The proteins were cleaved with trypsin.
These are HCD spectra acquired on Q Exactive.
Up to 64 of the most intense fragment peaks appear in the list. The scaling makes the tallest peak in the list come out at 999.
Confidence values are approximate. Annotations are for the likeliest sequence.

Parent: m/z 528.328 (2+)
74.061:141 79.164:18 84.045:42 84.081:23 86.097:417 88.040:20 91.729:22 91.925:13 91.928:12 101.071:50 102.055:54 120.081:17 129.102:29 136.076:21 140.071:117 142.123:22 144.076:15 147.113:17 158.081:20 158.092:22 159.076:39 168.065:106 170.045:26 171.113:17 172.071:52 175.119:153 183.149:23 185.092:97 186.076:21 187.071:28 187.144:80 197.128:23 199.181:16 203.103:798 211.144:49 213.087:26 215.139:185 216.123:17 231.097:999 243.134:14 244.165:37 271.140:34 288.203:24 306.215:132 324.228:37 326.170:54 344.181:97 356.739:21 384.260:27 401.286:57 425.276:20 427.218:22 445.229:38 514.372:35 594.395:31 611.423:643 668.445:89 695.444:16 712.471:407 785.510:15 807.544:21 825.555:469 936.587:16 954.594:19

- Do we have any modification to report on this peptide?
  Negative.

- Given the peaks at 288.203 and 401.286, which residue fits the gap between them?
  Observed difference: 113.083. Matching residue: leucine or isoleucine (L/I). Residue mass: 113.084.

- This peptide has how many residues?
  It contains 9 residues.

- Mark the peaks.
  175.12 -> y1 +R | 288.20 -> y2 +I | 401.29 -> y3 +L | 514.37 -> y4 +L | 611.42 -> y5 +P | 306.22 -> y5^2 | 712.47 -> y6 +T | 356.74 -> y6^2 | 825.56 -> y7 +I | 954.59 -> y8 +E | 231.10 -> b2 +TE | 344.18 -> b3 +I | 445.23 -> b4 +T | 158.09 -> y1-NH3 | 384.26 -> y3-NH3 | 594.40 -> y5-NH3 | 695.44 -> y6-NH3 | 807.54 -> y7-H2O | 936.59 -> y8-H2O | 213.09 -> b2-H2O | 326.17 -> b3-H2O | 427.22 -> b4-H2O | 74.06 -> a1 | 203.10 -> a2 | 183.15 -> int PL-CO | 187.14 -> int IT-CO | 197.13 -> int IT-H2O | 211.14 -> int PL | 215.14 -> int IT | 243.13 -> int EI | 324.23 -> int PLL | 425.28 -> int ITPL | 84.05 -> imm(E-H2O) | 86.10 -> imm(L/I) | 102.06 -> imm(E)

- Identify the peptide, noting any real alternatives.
  TEITPLLIR
ID confidence: 99%

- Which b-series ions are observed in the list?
  b2, b3 and b4.

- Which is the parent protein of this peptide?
  Sulfate transport system permease protein CysT (Cthe_2532, A3DIF5, Acetivibrio thermocellus), residues 232 to 240.

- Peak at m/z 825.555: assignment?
  That peak, m/z 825.555, is y7: the last 7 residues (ITPLLIR), charge 1+.

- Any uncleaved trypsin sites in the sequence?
  Missed cleavages: none.